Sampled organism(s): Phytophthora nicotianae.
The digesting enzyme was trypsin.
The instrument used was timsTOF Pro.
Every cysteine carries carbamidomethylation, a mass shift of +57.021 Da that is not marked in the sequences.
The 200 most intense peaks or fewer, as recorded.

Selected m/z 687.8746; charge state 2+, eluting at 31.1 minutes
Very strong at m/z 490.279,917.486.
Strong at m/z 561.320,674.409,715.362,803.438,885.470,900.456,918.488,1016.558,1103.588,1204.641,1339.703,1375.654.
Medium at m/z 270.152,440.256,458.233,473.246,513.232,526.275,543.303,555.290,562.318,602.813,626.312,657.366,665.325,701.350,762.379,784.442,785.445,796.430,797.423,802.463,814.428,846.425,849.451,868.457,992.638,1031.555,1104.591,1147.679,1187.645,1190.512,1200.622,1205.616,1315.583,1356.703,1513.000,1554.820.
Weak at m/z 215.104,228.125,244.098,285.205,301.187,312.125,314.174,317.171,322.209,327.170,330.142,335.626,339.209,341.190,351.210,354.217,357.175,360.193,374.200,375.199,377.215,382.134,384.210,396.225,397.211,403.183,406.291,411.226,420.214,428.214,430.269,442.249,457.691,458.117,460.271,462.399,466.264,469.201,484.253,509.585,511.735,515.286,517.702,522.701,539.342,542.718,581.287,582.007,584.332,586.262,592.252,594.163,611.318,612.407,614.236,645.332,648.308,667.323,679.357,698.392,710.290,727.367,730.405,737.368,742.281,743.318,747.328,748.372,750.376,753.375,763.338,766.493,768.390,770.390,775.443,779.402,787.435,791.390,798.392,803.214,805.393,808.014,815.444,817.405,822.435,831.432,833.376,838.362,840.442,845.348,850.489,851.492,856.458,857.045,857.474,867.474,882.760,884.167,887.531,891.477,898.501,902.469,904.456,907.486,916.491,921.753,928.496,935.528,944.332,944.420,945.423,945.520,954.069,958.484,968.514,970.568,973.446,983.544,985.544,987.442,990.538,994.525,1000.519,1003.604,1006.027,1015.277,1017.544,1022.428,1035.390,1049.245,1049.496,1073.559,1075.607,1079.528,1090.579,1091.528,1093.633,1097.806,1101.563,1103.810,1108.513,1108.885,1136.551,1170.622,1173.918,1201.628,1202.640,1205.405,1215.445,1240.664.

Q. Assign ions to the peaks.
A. y4 (490.279), y5 (561.320), y6 (674.409), y7 (802.463), y8 (917.486), y9 (1016.558), y10 (1103.588), y11 (1204.641), y11++ (602.813), b7 (701.350), b8 (814.428), b9 (885.470), b12 (1200.622), y4-NH3 (473.246), y6-NH3 (657.366), y8-NH3 (900.456), y10-H2O++ (543.303), b5-H2O (440.256), b6-H2O (555.290), b8-H2O (796.430), b9-H2O (867.474), b9-NH3 (868.457), a9 (857.474), p-NH3++ (679.357), internal VD (215.104), internal TSVD (403.183), internal DQLA (428.214), y5 iso1 (562.318), y8 iso1 (918.488), y10 iso1 (1104.591), b12 iso1 (1201.628), b12 iso2 (1202.640)

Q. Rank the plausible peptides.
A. GITSVDQLAPAFR
Posterior probability: 0.99

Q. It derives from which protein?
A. Kinase (L917_14985, W2KM76), residues 171 to 183; it is shared, with other genes numbering 4.

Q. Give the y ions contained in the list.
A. y4, y5, y6, y7, y8, y9, y10 and y11.

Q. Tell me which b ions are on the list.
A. b7, b8, b9 and b12.